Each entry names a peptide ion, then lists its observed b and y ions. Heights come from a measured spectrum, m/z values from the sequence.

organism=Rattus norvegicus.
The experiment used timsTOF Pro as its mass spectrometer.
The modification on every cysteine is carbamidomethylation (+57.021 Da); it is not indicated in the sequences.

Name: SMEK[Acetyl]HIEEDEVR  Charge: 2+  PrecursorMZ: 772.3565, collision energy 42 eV
219.080:43.0 b2
274.187:38.4 y2
348.122:31.1 b3
403.230:69.5 y3
518.228:63.6 b4
518.257:36.4 y4
647.299:58.3 y5
655.287:100.0 b5
768.371:37.1 b6
776.342:97.4 y6
889.426:41.1 y7
897.413:32.4 b7
1026.456:32.4 b8
1026.485:41.1 y8
1196.591:34.4 y9
1270.526:28.5 b10

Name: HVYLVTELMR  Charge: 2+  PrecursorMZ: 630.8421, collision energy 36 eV
237.135:62.1 b2
400.198:75.9 b3
419.243:100.0 y3
513.282:72.4 b4
548.286:67.8 y4
612.350:54.0 b5
649.334:73.6 y5
748.402:66.7 y6
861.486:89.6 y7
1024.550:42.5 y8
1123.618:25.3 y9

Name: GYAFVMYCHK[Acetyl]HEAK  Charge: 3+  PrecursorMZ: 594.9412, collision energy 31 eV
221.092:19.5 b2
292.129:26.2 b3
347.193:20.7 y3
396.212:14.2 y6^2
439.198:26.0 b4
476.227:23.9 y7^2
484.251:40.7 y4
538.266:8.9 b5
557.759:25.4 y8^2
623.279:30.1 y9^2
654.357:9.4 y5
669.307:21.5 b6
672.813:85.8 y10^2
746.347:41.9 y11^2
781.866:100.0 y12^2
791.416:16.2 y6
818.855:12.1 b13^2
951.447:25.7 y7
1114.510:12.4 y8
1245.550:2.7 y9
1344.619:6.2 y10

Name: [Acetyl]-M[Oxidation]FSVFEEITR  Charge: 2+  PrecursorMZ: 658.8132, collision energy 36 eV
276.167:35.3 y2
389.251:5.9 y3
518.293:29.9 y4
647.336:46.1 y5
670.291:35.3 b5
799.333:100.0 b6
928.376:40.2 b7
980.505:21.6 y8
1041.460:71.1 b8

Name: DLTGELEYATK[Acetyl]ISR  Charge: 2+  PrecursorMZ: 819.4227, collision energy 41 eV
330.166:88.3 b3
375.235:100.0 y3
516.230:70.2 b5
545.341:62.7 y4
629.314:64.9 b6
646.388:29.8 y5
717.425:51.1 y6
758.357:10.6 b7
880.489:46.8 y7
992.457:10.6 b9
1009.531:84.0 y8
1122.615:72.4 y9
1251.658:62.7 y10
1308.679:45.8 y11
1376.694:80.9 b12
1409.727:20.2 y12

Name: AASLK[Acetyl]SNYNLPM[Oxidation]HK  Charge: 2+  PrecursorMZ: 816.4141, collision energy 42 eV
230.114:81.7 b3
284.172:44.5 y2
343.198:69.5 b4
431.207:31.1 y3
513.303:46.9 b5
528.260:100.0 y4
600.335:45.7 b6
641.344:67.1 y5
714.378:34.2 b7
755.387:63.4 y6
877.441:21.3 b8
918.450:46.3 y7
991.484:45.1 b9
1032.493:66.5 y8
1104.568:12.8 b10
1119.525:37.2 y9
1289.631:62.2 y10
1402.715:6.7 y11

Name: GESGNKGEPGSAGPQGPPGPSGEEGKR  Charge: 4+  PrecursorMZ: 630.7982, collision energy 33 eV
338.175:64.3 y6^2
360.235:28.7 y3
489.278:37.4 y4
500.720:40.4 b11^2
507.254:49.1 y10^2
555.781:74.9 y11^2
564.749:40.9 b13^2
584.291:58.5 y12^2
630.284:70.2 b7
648.321:100.0 y13^2
675.342:39.2 y6
754.342:36.8 b17^2
759.327:21.6 b8
762.374:47.4 y7
881.429:28.1 y19^2
913.401:24.0 b10
1013.501:45.6 y10
1071.470:11.7 b12
1109.486:19.3 b25^2
1110.554:14.0 y11
1128.492:18.7 b13
1167.575:5.8 y12

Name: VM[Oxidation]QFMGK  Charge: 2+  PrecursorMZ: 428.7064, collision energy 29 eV
247.111:40.8 b2
335.175:46.9 y3
375.170:100.0 b3
482.243:98.2 y4
610.302:36.6 y5
710.300:42.7 b6
757.337:51.8 y6

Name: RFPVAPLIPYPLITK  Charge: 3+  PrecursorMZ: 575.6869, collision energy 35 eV
304.177:32.1 b2
334.698:69.8 b6^2
361.245:41.5 y3
416.252:53.3 y7^2
474.329:51.4 y4
500.298:4.7 b4
571.335:23.6 b5
571.381:69.3 y5
668.388:38.2 b6
734.445:5.2 y6
781.472:100.0 b7
831.497:62.3 y7
894.556:53.3 b8
944.582:22.2 y8
1057.666:27.4 y9